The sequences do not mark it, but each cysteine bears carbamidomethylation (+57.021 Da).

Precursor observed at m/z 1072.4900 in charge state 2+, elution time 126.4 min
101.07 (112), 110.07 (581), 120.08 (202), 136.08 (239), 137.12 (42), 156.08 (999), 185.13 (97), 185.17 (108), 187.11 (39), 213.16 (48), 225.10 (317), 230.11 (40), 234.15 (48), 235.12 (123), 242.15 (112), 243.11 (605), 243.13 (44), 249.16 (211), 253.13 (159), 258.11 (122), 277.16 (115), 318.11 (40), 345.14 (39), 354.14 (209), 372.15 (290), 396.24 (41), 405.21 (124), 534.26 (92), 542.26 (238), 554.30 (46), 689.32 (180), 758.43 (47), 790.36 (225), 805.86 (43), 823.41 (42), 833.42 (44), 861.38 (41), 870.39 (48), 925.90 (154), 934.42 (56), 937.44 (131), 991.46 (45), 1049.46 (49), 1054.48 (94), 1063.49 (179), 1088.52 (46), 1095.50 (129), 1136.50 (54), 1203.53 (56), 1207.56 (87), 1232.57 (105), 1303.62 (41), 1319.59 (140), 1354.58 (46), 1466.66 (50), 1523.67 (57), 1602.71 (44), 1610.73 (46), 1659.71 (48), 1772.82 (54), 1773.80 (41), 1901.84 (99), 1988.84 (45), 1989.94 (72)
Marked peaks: {"imm. Q": 101.07, "imm. H": 110.07, "imm. F": 120.08, "imm. Y": 136.08, "y1": 156.08, "y2-H2O": 225.10, "internal QE-CO": 230.11, "internal LQ": 242.15, "y2": 243.11, "internal IE": 243.13, "a2": 249.16, "internal QE": 258.11, "b2": 277.16, "internal QES": 345.14, "y3-H2O": 354.14, "y3": 372.15, "b3": 405.21, "b4": 534.26, "y5": 542.26, "y6": 689.32, "y7": 790.36, "y15++": 805.86, "y16-H2O++": 861.38, "y16++": 870.39, "y17-NH3++": 925.90, "y17++": 934.42, "y8": 937.44, "b9": 1049.46, "precursor-H2O++": 1063.49, "y10": 1095.50, "b10": 1136.50, "b11": 1207.56, "y11": 1232.57, "y12": 1319.59, "b12": 1354.58, "y13": 1466.66, "y14": 1523.67, "b14": 1602.71, "y15": 1610.73, "b15": 1659.71, "b16": 1772.82, "b17": 1901.84}
Interpretation: YLQESGFSHSAFTFGIESH, probability 99%
Modifications: none
Chemical formula: C98H134N24O31
Monoisotopic mass: 2142.9647 Da
Mass error: +0.4 ppm
Bond coverage: 17 of 18
Neutral mass: 2142.965 Da

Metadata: The specimen is from Homo sapiens. Experimental condition: material: formalin-fixed paraffin-embedded tumor tissue; clinical group: diffuse large B-cell lymphoma; mixed: patient tumor and super-SILAC cell line standard; extract: tryptic peptides, strong anion exchange fractionation. Fragmented using HCD.